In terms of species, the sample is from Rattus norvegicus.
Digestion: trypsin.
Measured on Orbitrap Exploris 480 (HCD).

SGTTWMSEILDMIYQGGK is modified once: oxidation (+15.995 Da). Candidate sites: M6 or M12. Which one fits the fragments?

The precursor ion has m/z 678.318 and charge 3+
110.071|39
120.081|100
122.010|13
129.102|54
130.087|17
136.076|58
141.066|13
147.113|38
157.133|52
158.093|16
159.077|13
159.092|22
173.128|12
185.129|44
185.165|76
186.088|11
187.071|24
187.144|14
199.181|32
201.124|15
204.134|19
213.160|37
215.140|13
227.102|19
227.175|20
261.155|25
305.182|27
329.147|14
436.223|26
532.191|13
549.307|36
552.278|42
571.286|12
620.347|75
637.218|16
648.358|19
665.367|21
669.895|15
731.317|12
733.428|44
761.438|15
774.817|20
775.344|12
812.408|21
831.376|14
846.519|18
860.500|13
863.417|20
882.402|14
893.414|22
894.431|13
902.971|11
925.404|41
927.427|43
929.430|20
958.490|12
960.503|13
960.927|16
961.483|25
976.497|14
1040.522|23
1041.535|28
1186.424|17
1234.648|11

Judged by y7 at 812.408, y8 at 927.427 and y9 at 1040.522, the fit is to M12 and not to M6. The site turns out to be M12: SGTTWMSEILDM(+15.99)IYQGGK.

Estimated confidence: very high
Ion assignments: y1-H2O at 129.102, y1-NH3 at 130.087, imm(Y) at 136.076, y1 at 147.113, imm(W) at 159.092, y2 at 204.134, y3 at 261.155, b4-H2O at 329.147, y5 at 552.278, y6 at 665.367, y7 at 812.408, y15^2+ at 894.431, y8 at 927.427, y9 at 1040.522